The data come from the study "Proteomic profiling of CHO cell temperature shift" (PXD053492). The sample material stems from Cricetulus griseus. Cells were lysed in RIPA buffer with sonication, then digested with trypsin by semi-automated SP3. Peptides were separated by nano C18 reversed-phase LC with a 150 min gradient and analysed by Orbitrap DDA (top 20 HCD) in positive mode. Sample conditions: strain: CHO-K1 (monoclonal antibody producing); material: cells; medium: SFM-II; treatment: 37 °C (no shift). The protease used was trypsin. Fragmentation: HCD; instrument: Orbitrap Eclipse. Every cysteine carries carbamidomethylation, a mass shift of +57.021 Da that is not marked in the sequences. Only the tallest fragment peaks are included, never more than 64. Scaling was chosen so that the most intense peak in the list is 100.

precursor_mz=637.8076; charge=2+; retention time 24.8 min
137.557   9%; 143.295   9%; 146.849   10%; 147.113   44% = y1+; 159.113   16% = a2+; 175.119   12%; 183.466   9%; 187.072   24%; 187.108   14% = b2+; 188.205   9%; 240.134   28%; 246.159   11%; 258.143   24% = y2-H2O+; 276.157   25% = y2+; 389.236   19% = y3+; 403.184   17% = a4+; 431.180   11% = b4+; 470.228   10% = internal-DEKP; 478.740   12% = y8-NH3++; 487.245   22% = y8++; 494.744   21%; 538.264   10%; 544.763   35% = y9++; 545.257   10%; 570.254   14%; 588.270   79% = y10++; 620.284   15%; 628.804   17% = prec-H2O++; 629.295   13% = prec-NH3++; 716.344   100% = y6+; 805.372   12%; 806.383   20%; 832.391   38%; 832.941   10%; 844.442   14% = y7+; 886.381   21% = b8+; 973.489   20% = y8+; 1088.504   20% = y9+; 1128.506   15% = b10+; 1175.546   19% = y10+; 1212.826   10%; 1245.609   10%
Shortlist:
1. VSDEKPDDIEK - 0.99
Molecular formula: C53H87N13O23
Calculated monoisotopic mass: 1273.6038 Da
Mass error: -2.5 ppm
Share of listed intensity explained: 66%
Bonds covered: 8 of 10
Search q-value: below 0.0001
Residues whose order the peaks leave open: P6-D8